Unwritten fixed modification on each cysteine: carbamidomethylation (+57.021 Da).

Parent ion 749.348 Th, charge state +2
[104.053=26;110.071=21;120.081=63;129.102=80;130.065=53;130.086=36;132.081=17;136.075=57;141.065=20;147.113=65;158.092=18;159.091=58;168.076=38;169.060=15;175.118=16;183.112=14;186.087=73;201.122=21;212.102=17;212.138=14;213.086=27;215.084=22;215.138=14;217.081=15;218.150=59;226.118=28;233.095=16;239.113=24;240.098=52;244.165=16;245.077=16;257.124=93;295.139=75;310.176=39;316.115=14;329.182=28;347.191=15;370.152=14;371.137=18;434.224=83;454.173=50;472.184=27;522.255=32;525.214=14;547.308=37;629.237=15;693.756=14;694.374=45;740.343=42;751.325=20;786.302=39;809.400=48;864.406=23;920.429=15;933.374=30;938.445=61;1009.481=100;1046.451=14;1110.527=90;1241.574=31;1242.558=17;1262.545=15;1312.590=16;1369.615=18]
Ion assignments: 1009.481 [y9], 257.124 [b3], 1110.527 [y10], 434.224 [y4], 129.102 [y1-18], 186.087 [b2], 147.113 [y1], 120.081 [immonium F], 938.445 [y8], 218.150 [y2], 240.098 [b3-17], 809.400 [y7], 694.374 [y6], 740.343 [precursor-18^2+], 786.302 [b8-18], 168.076 [b2-18], 547.308 [y5], 130.086 [y1-17], 1241.574 [y11], 933.374 [b9-18], 329.182 [y3-18], 472.184 [b5-17], 104.053 [immonium M], 239.113 [b3-18], 215.084 [int(MT-18)], 201.122 [y2-17], 158.092 [a2], 1369.615 [y13], 371.137 [b4-17], 233.095 [int(MT)], 245.077 [int(ED)], 217.081 [int(SE)], 169.060 [b2-17], 920.429 [y8-18], 347.191 [y3], 370.152 [b4-18], 1046.451 [b10-18], 316.115 [int(AED)]
Candidate: QGAMTAEDFLSEAK [near certain, 99%]
Formula: C63H100N16O24S
Monoisotopic mass: 1496.6817 Da
Bond coverage: 13 of 13
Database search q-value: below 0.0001
From protein: Tyrosine-protein kinase (MEDL_53516, A0A8S3U615)
Position in protein: 270-283
Stretches of unproven order: none

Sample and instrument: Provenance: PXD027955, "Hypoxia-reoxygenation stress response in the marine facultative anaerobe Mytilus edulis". Organism: Mytilus edulis. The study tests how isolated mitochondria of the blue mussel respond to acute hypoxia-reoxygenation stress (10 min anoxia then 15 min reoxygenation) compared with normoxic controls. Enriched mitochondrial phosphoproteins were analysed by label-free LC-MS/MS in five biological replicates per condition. The sample: material: digestive gland mitochondria; extract: phosphoprotein enrichment; treatment: hypoxia-reoxygenation (10 min anoxia, 15 min reoxygenation). Protein digestion was performed with trypsin. The peptides were measured on Q Exactive.